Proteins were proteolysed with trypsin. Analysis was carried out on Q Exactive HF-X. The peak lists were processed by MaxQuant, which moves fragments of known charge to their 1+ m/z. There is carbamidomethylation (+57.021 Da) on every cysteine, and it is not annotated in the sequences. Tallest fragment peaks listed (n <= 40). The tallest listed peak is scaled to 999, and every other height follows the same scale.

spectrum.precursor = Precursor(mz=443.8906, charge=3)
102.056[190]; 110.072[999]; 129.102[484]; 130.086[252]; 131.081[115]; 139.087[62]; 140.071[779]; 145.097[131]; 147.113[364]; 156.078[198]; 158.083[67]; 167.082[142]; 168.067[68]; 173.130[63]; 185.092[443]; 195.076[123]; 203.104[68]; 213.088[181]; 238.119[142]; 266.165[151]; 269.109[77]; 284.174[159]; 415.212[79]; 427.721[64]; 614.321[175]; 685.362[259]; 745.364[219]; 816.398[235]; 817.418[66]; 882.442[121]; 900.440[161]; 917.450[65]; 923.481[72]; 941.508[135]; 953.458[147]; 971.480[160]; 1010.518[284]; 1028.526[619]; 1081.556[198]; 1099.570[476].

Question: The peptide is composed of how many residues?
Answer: 11 residues in total.

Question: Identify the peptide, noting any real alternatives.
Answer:
* ETASLRQEMHK (confidence 0.99)

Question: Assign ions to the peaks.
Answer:
- 110.072: Imm-H
- 1028.526: y8
- 129.102: y1-H2O
- 1099.570: y9
- 147.113: y1
- 1010.518: y8-H2O
- 130.086: y1-NH3
- 1081.556: y9-H2O
- 102.056: a1
- 213.088: b2-H2O
- 284.174: y2
- 941.508: y7
- 415.212: y3
- 269.109: internal MH
- 923.481: y7-H2O
- 203.104: a2